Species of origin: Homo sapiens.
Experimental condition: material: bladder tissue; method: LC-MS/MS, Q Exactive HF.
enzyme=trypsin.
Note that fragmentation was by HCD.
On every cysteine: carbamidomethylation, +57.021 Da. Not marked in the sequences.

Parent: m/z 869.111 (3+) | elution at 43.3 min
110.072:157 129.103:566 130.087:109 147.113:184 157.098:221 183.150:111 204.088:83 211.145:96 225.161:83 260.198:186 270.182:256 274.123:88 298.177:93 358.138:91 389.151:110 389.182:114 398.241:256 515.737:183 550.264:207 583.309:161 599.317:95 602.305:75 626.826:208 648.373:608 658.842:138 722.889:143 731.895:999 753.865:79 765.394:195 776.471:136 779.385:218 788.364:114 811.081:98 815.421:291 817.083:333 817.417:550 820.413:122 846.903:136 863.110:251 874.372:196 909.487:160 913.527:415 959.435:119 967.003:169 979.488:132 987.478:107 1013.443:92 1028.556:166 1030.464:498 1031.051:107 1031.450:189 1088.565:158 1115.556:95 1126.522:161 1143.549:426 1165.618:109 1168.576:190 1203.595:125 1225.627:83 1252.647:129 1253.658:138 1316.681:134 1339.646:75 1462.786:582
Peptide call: GVLCDKDGNAIPLSHDHKPYQLK 99%
Mods: only the fixed ones | Monoisotopic mass: 2604.3119 Da | Bond coverage: 17 of 22 | Species: Homo sapiens | Order taken from the database: G1-V2, G8-N9, P12-L13, P19-Q21
What each peak is:
110.072 157 imm H
129.103 566 a2
130.087 109 y1-17
147.113 184 y1
157.098 221 b2
183.150 111 IP-28 internal
204.088 83 ?
211.145 96 IP internal
225.161 83 ?
260.198 186 y2
270.182 256 b3
274.123 88 LC internal
298.177 93 PLS internal
358.138 91 DGNA internal
389.151 110 LCD internal
389.182 114 PYQ internal
398.241 256 ?
515.737 183 b10^2+
550.264 207 PLSHD internal
583.309 161 y9^2+
599.317 95 ?
602.305 75 ?
626.826 208 y10^2+
648.373 608 y5
658.842 138 ?
722.889 143 y12-18^2+
731.895 999 y12^2+
753.865 79 ?
765.394 195 ?
776.471 136 y6
779.385 218 y20^3+
788.364 114 b7
811.081 98 ?
815.421 291 ?
817.083 333 y21^3+
817.417 550 y21^3+ iso1
820.413 122 ?
846.903 136 b16^2+
863.110 251 prec-18^3+
874.372 196 ?
909.487 160 y16^2+
913.527 415 y7
959.435 119 b9
967.003 169 y17^2+
979.488 132 b18^2+
987.478 107 ?
1013.443 92 b10-17
1028.556 166 y8
1030.464 498 b10
1031.051 107 y18^2+
1031.450 189 ?
1088.565 158 y19^2+
1115.556 95 a11
1126.522 161 b11-17
1143.549 426 b11
1165.618 109 y9
1168.576 190 y20^2+
1203.595 125 ?
1225.627 83 ?
1252.647 129 y10
1253.658 138 y10 iso1
1316.681 134 ?
1339.646 75 ?
1462.786 582 y12